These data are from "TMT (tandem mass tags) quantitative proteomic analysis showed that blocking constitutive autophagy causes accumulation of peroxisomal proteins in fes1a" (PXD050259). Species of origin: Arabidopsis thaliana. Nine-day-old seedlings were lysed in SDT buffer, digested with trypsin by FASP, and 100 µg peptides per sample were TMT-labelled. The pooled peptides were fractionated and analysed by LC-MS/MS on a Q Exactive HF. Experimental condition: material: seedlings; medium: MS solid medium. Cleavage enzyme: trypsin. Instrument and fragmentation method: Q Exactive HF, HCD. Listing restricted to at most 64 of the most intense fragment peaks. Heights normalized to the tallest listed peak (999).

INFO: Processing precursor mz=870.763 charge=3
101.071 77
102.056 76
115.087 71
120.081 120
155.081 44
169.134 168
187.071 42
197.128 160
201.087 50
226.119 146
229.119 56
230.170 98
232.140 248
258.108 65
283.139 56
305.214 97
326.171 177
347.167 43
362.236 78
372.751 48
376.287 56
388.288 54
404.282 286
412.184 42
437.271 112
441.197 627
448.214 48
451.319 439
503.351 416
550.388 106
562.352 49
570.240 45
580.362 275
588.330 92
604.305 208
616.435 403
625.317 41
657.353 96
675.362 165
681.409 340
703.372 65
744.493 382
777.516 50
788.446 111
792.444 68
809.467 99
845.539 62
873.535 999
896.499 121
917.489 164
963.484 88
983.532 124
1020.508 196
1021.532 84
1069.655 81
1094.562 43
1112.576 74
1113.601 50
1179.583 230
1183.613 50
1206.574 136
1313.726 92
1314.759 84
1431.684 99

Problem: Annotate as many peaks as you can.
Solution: imm. Q 101.071; imm. E 102.056; imm. F 120.081; y2 232.140; int. PQG 283.139; tag ion 305.214; y3 347.167; b1 362.236; int. PQGE 412.184; y4 448.214; b3 588.330; y6 604.305; b4-H2O 657.353; b4 675.362; y7 703.372; b5 788.446; b6 917.489; y9 963.484; y10 1020.508; b8 1179.583; y12 1206.574; y14 1431.684

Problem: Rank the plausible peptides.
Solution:
1. [+304.2071]-GPESLEFDPQGEGPYVGVTDGR (0.99)

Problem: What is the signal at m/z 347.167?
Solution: The ion observed at m/z 347.167 is y3. It represents the last 3 residues (DGR), charge 1+.

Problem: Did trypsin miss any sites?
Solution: Missed sites: 0.

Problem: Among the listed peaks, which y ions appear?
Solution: y2, y3, y4, y6, y7, y9, y10, y12 and y14.

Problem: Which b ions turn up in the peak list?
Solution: b1, b3, b4, b5, b6 and b8.